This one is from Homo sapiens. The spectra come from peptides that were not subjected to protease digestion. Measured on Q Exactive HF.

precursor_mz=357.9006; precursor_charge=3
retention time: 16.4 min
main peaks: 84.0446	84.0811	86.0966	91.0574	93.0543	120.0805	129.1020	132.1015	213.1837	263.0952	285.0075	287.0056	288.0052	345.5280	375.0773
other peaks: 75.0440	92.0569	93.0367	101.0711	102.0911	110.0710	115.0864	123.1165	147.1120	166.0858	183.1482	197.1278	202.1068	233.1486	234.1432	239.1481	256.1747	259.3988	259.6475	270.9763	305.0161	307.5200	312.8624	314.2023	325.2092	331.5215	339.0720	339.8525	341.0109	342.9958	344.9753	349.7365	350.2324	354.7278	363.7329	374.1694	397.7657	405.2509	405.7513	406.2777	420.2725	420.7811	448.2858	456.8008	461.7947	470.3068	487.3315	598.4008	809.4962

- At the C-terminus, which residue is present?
  Leucine or isoleucine, written L/I.

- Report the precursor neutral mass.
  Computed: 1070.680 Da. Method: (m/z − 1.00728) × 3.

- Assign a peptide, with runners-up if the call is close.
  VRITKQLTL
Reliability: confident

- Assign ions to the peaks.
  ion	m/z
y1 +L	132.1015
y2 +T	233.1486
b2 +VR	256.1747
b4 +IT	470.3068
b5 +K	598.4008
b6++ +Q	363.7329
b7++ +L	420.2725
b2-NH3	239.1481
b2-NH3++	120.0805
b6-H2O++	354.7278
b8-H2O++	461.7947
Q-NH3 immonium	84.0446
K-NH3 immonium	84.0811
L/I immonium	86.0966
Q immonium	101.0711

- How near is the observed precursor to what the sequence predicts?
  The calculated m/z equals 357.9010; accordingly, the error equals -1.1 ppm.

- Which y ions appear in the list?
  y1 and y2.

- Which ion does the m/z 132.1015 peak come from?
  m/z 132.1015 is due to y1, that is, the last residue (L), charge 1+.